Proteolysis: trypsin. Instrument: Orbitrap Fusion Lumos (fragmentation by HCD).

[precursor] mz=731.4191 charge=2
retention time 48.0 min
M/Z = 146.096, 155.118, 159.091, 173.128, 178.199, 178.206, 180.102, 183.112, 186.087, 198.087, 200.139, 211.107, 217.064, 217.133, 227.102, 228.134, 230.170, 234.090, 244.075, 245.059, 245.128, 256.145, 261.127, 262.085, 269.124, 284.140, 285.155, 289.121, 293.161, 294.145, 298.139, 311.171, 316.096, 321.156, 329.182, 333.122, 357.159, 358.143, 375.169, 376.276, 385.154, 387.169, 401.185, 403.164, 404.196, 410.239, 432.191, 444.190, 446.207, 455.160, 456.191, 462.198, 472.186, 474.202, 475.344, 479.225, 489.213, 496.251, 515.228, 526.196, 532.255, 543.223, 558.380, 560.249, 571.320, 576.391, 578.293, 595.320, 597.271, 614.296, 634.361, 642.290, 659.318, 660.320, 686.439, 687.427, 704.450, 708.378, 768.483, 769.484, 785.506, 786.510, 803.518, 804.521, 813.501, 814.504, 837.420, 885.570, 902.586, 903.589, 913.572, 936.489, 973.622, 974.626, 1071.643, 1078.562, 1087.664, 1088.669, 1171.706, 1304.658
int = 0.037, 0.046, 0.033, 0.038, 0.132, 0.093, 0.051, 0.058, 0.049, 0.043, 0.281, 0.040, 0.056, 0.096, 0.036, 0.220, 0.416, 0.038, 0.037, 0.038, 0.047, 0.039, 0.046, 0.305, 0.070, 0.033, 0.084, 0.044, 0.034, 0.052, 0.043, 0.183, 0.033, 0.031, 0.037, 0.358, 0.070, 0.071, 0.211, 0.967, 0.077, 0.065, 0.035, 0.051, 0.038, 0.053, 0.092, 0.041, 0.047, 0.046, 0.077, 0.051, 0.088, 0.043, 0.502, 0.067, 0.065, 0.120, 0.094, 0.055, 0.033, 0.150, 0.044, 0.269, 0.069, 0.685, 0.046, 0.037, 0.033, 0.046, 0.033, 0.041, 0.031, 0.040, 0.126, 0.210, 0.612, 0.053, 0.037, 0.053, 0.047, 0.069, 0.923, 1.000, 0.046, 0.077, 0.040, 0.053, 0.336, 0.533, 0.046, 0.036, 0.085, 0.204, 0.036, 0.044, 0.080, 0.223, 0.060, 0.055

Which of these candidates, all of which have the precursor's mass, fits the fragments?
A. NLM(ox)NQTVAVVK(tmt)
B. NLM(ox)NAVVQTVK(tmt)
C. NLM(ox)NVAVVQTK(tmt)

Choose B, NLM(ox)NAVVQTVK(tmt).

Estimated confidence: 99%
Ions assigned:
y1	376.276
y5	803.518
y3	576.391
y4	704.450
y2	475.344
intact tag	230.170
int(M(ox)NA)	333.122
y6	902.586
int(M(ox)N)	262.085
a2	200.139
b5	560.249
b2	228.134
b3	375.169
y4-17	687.427
b3-64	311.171
b5-17	543.223
y4-18	686.439
b5-64	496.251
int(M(ox)NAV)	432.191
b4-17	472.186
y7	973.622
int(NAV)	285.155
y8	1087.664
b3-17	358.143
b3-18	357.159
b4	489.213
int(NA)	186.087
y5-18	785.506
int(LM(ox)NA)	446.207
int(LM(ox))	261.127
y3-18	558.380
b6-17	642.290
b2-17	211.107
int(M(ox)N-28)	234.090
int(VQT)	329.182
b6-64	595.320
a5	532.255
b6	659.318